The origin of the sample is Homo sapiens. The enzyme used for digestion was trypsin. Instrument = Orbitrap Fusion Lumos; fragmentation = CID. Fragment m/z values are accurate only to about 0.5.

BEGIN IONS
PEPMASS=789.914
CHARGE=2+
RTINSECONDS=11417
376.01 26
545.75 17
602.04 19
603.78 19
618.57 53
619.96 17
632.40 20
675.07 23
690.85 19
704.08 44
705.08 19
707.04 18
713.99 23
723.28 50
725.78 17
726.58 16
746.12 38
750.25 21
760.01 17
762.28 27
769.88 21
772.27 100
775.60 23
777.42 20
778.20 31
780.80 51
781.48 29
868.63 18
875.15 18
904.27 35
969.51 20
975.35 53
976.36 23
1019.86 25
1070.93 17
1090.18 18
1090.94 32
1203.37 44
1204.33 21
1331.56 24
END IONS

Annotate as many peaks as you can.
ion	m/z
y3	376.01
y6	675.07
y8	875.15
b4	704.08
b6	904.27
b7	975.35
b8	1090.18
b9	1203.37
b10	1331.56
parent-H2O++	780.80
b4 iso1	705.08
b7 iso1	976.36
b9 iso1	1204.33

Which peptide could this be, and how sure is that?
1. [+229.1629]-VFEVSLADLQND | 0.99

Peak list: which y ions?
y3, y6 and y8.

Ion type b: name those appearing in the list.
b4, b6, b7, b8, b9 and b10.

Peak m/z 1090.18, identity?
m/z 1090.18 is due to b8, that is, the first 8 residues (VFEVSLAD), charge 1+.

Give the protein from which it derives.
Small ribosomal subunit protein eS1 (RPS3A, P61247), residues 66 to 77.